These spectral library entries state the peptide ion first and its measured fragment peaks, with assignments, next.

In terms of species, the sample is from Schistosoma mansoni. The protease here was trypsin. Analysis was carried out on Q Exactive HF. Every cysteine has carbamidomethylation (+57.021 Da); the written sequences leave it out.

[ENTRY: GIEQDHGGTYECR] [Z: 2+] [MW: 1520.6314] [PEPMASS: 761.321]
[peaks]
MZ: 842.344 | h: 100 | ion: y7; MZ: 979.402 | h: 60 | ion: y8
MZ: 1521.629 | h: 29 | ion: precursor; MZ: 143.118 | h: 26 | ion: a2
MZ: 1094.428 | h: 26 | ion: y9; MZ: 785.322 | h: 26 | ion: y6
MZ: 335.148 | h: 23 | ion: y2; MZ: 171.112 | h: 13 | ion: b2
MZ: 110.070 | h: 12 | ion: immonium H; MZ: 728.303 | h: 10 | ion: y5
MZ: 627.256 | h: 10 | ion: y4; MZ: 1351.528 | h: 9 | ion: y11
MZ: 1222.486 | h: 9 | ion: y10; MZ: 175.119 | h: 8 | ion: y1
MZ: 667.263 | h: 8 | ion: y11-H2O++; MZ: 680.299 | h: 7 | ion: b6
MZ: 355.125 | h: 6 | ion: EQD-H2O internal; MZ: 652.306 | h: 6 | ion: a6
MZ: 464.190 | h: 6 | ion: y3; MZ: 490.205 | h: 5 | ion: y8++
MZ: 240.098 | h: 5 | ion: EQ-H2O internal; MZ: 318.123 | h: 5 | ion: y2-NH3
MZ: 199.246 | h: 4; MZ: 1187.482 | h: 3
MZ: 635.276 | h: 3; MZ: 253.093 | h: 3 | ion: DH internal
MZ: 300.155 | h: 2 | ion: b3; MZ: 825.326 | h: 2
MZ: 1205.473 | h: 2; MZ: 1382.037 | h: 2
MZ: 129.066 | h: 2; MZ: 737.322 | h: 2 | ion: b7
MZ: 645.260 | h: 2; MZ: 752.813 | h: 2 | ion: precursor-NH3++
MZ: 403.242 | h: 2; MZ: 112.618 | h: 2
MZ: 676.266 | h: 2 | ion: y11++; MZ: 258.108 | h: 2 | ion: EQ internal
MZ: 195.087 | h: 2 | ion: HG internal; MZ: 490.449 | h: 2
MZ: 437.022 | h: 2; MZ: 743.806 | h: 1
MZ: 403.320 | h: 1; MZ: 147.076 | h: 1
MZ: 373.133 | h: 1 | ion: EQD internal; MZ: 112.087 | h: 1 | ion: immonium R-NH3
MZ: 607.268 | h: 1; MZ: 596.241 | h: 1
MZ: 392.454 | h: 1; MZ: 492.182 | h: 1
MZ: 147.091 | h: 1; MZ: 447.161 | h: 1 | ion: y3-NH3
MZ: 158.092 | h: 1 | ion: y1-NH3; MZ: 263.150 | h: 1
MZ: 403.281 | h: 1; MZ: 317.184 | h: 1
MZ: 395.517 | h: 1; MZ: 278.553 | h: 1
MZ: 307.477 | h: 1; MZ: 367.360 | h: 1
ID confidence: confident, 99%

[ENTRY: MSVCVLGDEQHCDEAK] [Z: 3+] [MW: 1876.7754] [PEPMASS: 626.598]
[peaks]
MZ: 1301.543 | h: 100 | ion: y11; MZ: 1188.456 | h: 89 | ion: y10
MZ: 232.111 | h: 58 | ion: VC-CO internal; MZ: 260.106 | h: 42 | ion: VC internal
MZ: 759.307 | h: 29 | ion: y6; MZ: 622.247 | h: 28 | ion: y5
MZ: 191.084 | h: 22 | ion: a2; MZ: 146.063 | h: 22
MZ: 219.080 | h: 20 | ion: b2; MZ: 1603.989 | h: 20
MZ: 129.100 | h: 20 | ion: y1-H2O; MZ: 201.068 | h: 17 | ion: b2-H2O
MZ: 218.149 | h: 16 | ion: y2; MZ: 133.043 | h: 15 | ion: immonium C(cam)
MZ: 136.076 | h: 15; MZ: 347.138 | h: 14 | ion: SVC internal
MZ: 971.315 | h: 14; MZ: 300.137 | h: 14 | ion: b3-H2O
MZ: 1016.403 | h: 14 | ion: y8; MZ: 147.112 | h: 13 | ion: y1
MZ: 200.139 | h: 12 | ion: y2-H2O; MZ: 1400.604 | h: 12 | ion: y12
MZ: 870.344 | h: 11 | ion: y7-NH3; MZ: 185.164 | h: 11 | ion: VL-CO internal
MZ: 1084.396 | h: 10; MZ: 159.112 | h: 9
MZ: 130.086 | h: 9 | ion: y1-NH3; MZ: 171.076 | h: 7
MZ: 955.357 | h: 7; MZ: 1603.737 | h: 6
MZ: 1171.430 | h: 6 | ion: y10-NH3; MZ: 1155.441 | h: 5
MZ: 359.174 | h: 5 | ion: VCV internal; MZ: 175.119 | h: 5
MZ: 228.134 | h: 5; MZ: 567.214 | h: 5
MZ: 1839.722 | h: 5; MZ: 183.112 | h: 5
MZ: 400.967 | h: 5; MZ: 842.274 | h: 5
MZ: 1024.503 | h: 5; MZ: 1812.883 | h: 5
MZ: 355.197 | h: 5; MZ: 169.097 | h: 5
MZ: 400.997 | h: 5; MZ: 887.370 | h: 5 | ion: y7
MZ: 607.354 | h: 4; MZ: 594.733 | h: 4 | ion: y10++
MZ: 268.164 | h: 4; MZ: 1254.882 | h: 4
MZ: 318.148 | h: 4 | ion: b3; MZ: 215.084 | h: 4
MZ: 243.079 | h: 4; MZ: 462.219 | h: 4 | ion: y4
MZ: 1131.432 | h: 4 | ion: y9; MZ: 256.128 | h: 4
MZ: 187.144 | h: 4; MZ: 841.354 | h: 4
MZ: 155.117 | h: 4; MZ: 213.160 | h: 3 | ion: VL internal
MZ: 329.182 | h: 3 | ion: y3-H2O; MZ: 869.358 | h: 3 | ion: y7-H2O
MZ: 825.639 | h: 3; MZ: 525.882 | h: 3
ID confidence: confident, 99%

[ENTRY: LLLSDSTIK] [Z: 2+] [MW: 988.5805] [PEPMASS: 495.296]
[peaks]
MZ: 86.097 | h: 100 | ion: immonium L/I; MZ: 763.418 | h: 33 | ion: y7
MZ: 199.180 | h: 33 | ion: a2; MZ: 70.065 | h: 13
MZ: 650.334 | h: 12 | ion: y6; MZ: 72.081 | h: 12
MZ: 227.174 | h: 10 | ion: b2; MZ: 129.102 | h: 9 | ion: y1-H2O
MZ: 147.113 | h: 9 | ion: y1; MZ: 84.081 | h: 8 | ion: immonium K-NH3
MZ: 199.567 | h: 7; MZ: 173.128 | h: 7 | ion: LS-CO internal
MZ: 110.071 | h: 6; MZ: 477.242 | h: 5
MZ: 130.086 | h: 5 | ion: y1-NH3; MZ: 448.276 | h: 5 | ion: y4
MZ: 260.197 | h: 5 | ion: y2; MZ: 120.081 | h: 4
MZ: 104.053 | h: 4; MZ: 597.285 | h: 3
MZ: 373.136 | h: 3; MZ: 136.075 | h: 3
MZ: 486.219 | h: 3; MZ: 175.119 | h: 3
MZ: 788.418 | h: 3; MZ: 726.328 | h: 3
MZ: 102.055 | h: 2; MZ: 622.285 | h: 2
MZ: 978.137 | h: 2; MZ: 84.045 | h: 2
MZ: 504.318 | h: 2; MZ: 951.399 | h: 2
MZ: 80.939 | h: 2; MZ: 201.123 | h: 2 | ion: LS internal
MZ: 187.144 | h: 2 | ion: TI-CO internal; MZ: 393.381 | h: 2
MZ: 563.302 | h: 2 | ion: y5; MZ: 735.369 | h: 2
MZ: 80.936 | h: 2; MZ: 99.743 | h: 2
MZ: 706.026 | h: 2; MZ: 112.600 | h: 2
MZ: 79.850 | h: 2; MZ: 556.812 | h: 2
MZ: 568.691 | h: 2; MZ: 288.202 | h: 1
MZ: 453.458 | h: 1; MZ: 518.291 | h: 1
MZ: 397.304 | h: 1; MZ: 86.142 | h: 1
MZ: 233.095 | h: 1; MZ: 183.112 | h: 1 | ion: LS-H2O internal
MZ: 215.138 | h: 1 | ion: TI internal; MZ: 360.084 | h: 1
MZ: 440.831 | h: 1; MZ: 74.061 | h: 1 | ion: immonium T
MZ: 238.231 | h: 1; MZ: 303.364 | h: 1
MZ: 72.065 | h: 1; MZ: 170.901 | h: 1
MZ: 185.164 | h: 1; MZ: 235.095 | h: 1
MZ: 223.058 | h: 1; MZ: 159.092 | h: 1
ID confidence: confident, 99%

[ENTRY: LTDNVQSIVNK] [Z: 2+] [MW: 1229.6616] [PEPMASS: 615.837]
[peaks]
MZ: 86.097 | h: 100 | ion: immonium L/I; MZ: 901.396 | h: 71
MZ: 754.327 | h: 50; MZ: 594.299 | h: 45
MZ: 101.071 | h: 35 | ion: immonium Q; MZ: 901.480 | h: 28
MZ: 175.118 | h: 24; MZ: 129.102 | h: 22 | ion: y1-H2O
MZ: 198.372 | h: 22; MZ: 120.081 | h: 20
MZ: 1116.490 | h: 18; MZ: 586.329 | h: 17
MZ: 173.128 | h: 15; MZ: 136.075 | h: 15
MZ: 201.123 | h: 14; MZ: 147.113 | h: 14 | ion: y1
MZ: 216.098 | h: 13; MZ: 143.118 | h: 12
MZ: 187.144 | h: 12 | ion: a2; MZ: 261.155 | h: 11 | ion: y2
MZ: 1016.531 | h: 10 | ion: y9; MZ: 110.071 | h: 10
MZ: 688.395 | h: 9 | ion: y6; MZ: 499.299 | h: 9
MZ: 685.400 | h: 8; MZ: 800.423 | h: 8
MZ: 787.473 | h: 8 | ion: y7; MZ: 311.171 | h: 7
MZ: 560.339 | h: 7 | ion: y5; MZ: 1029.446 | h: 7
MZ: 105.066 | h: 7; MZ: 507.265 | h: 7
MZ: 102.055 | h: 6; MZ: 1183.326 | h: 6
MZ: 671.377 | h: 6 | ion: y6-NH3; MZ: 215.139 | h: 6 | ion: b2
MZ: 800.739 | h: 5; MZ: 1088.350 | h: 5
MZ: 130.086 | h: 5 | ion: y1-NH3; MZ: 971.655 | h: 5
MZ: 244.165 | h: 5; MZ: 1012.418 | h: 5
MZ: 360.223 | h: 5 | ion: y3; MZ: 813.445 | h: 5
MZ: 756.137 | h: 5; MZ: 181.060 | h: 4
MZ: 700.986 | h: 4; MZ: 133.042 | h: 4
MZ: 231.112 | h: 4; MZ: 322.188 | h: 4
MZ: 226.154 | h: 3; MZ: 383.227 | h: 3
MZ: 217.082 | h: 3; MZ: 244.129 | h: 3 | ion: y2-NH3
MZ: 354.386 | h: 3; MZ: 112.598 | h: 3
MZ: 399.187 | h: 3; MZ: 158.092 | h: 3
MZ: 248.140 | h: 3; MZ: 244.092 | h: 3
MZ: 129.066 | h: 3; MZ: 214.119 | h: 3
MZ: 116.071 | h: 3; MZ: 173.104 | h: 3
ID confidence: confident, 99%

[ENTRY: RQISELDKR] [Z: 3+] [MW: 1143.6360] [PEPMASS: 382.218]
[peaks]
MZ: 86.097 | h: 100 | ion: immonium L/I; MZ: 303.214 | h: 93 | ion: y2
MZ: 198.028 | h: 75; MZ: 129.102 | h: 41
MZ: 418.242 | h: 36 | ion: y3; MZ: 614.324 | h: 26 | ion: b5
MZ: 84.045 | h: 26 | ion: immonium E-H2O; MZ: 403.727 | h: 24
MZ: 660.370 | h: 22 | ion: y5; MZ: 84.081 | h: 20 | ion: immonium K-NH3
MZ: 102.055 | h: 19 | ion: immonium E; MZ: 285.166 | h: 16 | ion: b2
MZ: 175.119 | h: 16 | ion: y1; MZ: 751.810 | h: 15
MZ: 892.569 | h: 15; MZ: 403.698 | h: 15
MZ: 398.251 | h: 15 | ion: b3; MZ: 864.437 | h: 14
MZ: 655.229 | h: 14; MZ: 200.196 | h: 12
MZ: 99.751 | h: 12; MZ: 212.947 | h: 11
MZ: 110.071 | h: 10; MZ: 531.325 | h: 10 | ion: y4
MZ: 447.436 | h: 10; MZ: 79.856 | h: 10
MZ: 303.390 | h: 10; MZ: 367.811 | h: 10
MZ: 364.967 | h: 9; MZ: 113.702 | h: 9
MZ: 355.909 | h: 9; MZ: 337.648 | h: 9
MZ: 88.974 | h: 8; MZ: 255.037 | h: 8
MZ: 93.311 | h: 8; MZ: 170.577 | h: 7
MZ: 84.776 | h: 7; MZ: 90.137 | h: 7
MZ: 217.024 | h: 7; MZ: 88.977 | h: 7
MZ: 186.496 | h: 7; MZ: 108.803 | h: 6
MZ: 92.125 | h: 6; MZ: 128.123 | h: 6
MZ: 112.611 | h: 6; MZ: 99.459 | h: 6
MZ: 183.111 | h: 6; MZ: 137.256 | h: 6
ID confidence: confident, 99%

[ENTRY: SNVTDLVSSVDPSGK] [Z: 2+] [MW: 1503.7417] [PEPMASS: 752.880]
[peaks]
MZ: 388.218 | h: 100 | ion: y4; MZ: 776.377 | h: 84 | ion: y8
MZ: 706.352 | h: 75; MZ: 202.082 | h: 59 | ion: b2
MZ: 1204.608 | h: 42 | ion: y12; MZ: 693.331 | h: 36
MZ: 197.858 | h: 34; MZ: 875.449 | h: 32 | ion: y9
MZ: 1119.584 | h: 30; MZ: 792.398 | h: 29
MZ: 129.102 | h: 27 | ion: y1-H2O; MZ: 819.436 | h: 23
MZ: 397.002 | h: 20; MZ: 159.112 | h: 18
MZ: 301.150 | h: 18 | ion: b3; MZ: 1018.539 | h: 17
MZ: 173.128 | h: 16; MZ: 270.144 | h: 16
MZ: 548.268 | h: 15; MZ: 187.107 | h: 15 | ion: y2-NH3
MZ: 201.123 | h: 14; MZ: 397.035 | h: 14
MZ: 503.245 | h: 13 | ion: y5; MZ: 891.462 | h: 12
MZ: 988.529 | h: 11 | ion: y10; MZ: 369.214 | h: 11
MZ: 570.286 | h: 11; MZ: 903.413 | h: 11
MZ: 1166.951 | h: 10; MZ: 1145.381 | h: 10
MZ: 396.961 | h: 10; MZ: 136.075 | h: 10
MZ: 143.117 | h: 10; MZ: 147.112 | h: 9 | ion: y1
MZ: 781.406 | h: 8; MZ: 110.071 | h: 8
MZ: 397.059 | h: 8; MZ: 685.926 | h: 7
MZ: 288.155 | h: 7; MZ: 476.903 | h: 6
MZ: 130.086 | h: 6 | ion: y1-NH3; MZ: 217.081 | h: 6
MZ: 630.309 | h: 6 | ion: b6; MZ: 396.901 | h: 6
MZ: 370.211 | h: 6 | ion: y4-H2O; MZ: 434.222 | h: 6
MZ: 186.123 | h: 5 | ion: y2-H2O; MZ: 204.134 | h: 5 | ion: y2
MZ: 455.361 | h: 5; MZ: 157.060 | h: 5
MZ: 200.158 | h: 5; MZ: 189.086 | h: 5
MZ: 290.184 | h: 5; MZ: 120.081 | h: 5
MZ: 294.815 | h: 5; MZ: 288.232 | h: 5
MZ: 294.043 | h: 4; MZ: 197.848 | h: 4
MZ: 183.112 | h: 4; MZ: 235.320 | h: 4
MZ: 158.090 | h: 4; MZ: 163.587 | h: 4
MZ: 114.091 | h: 3
ID confidence: confident, 99%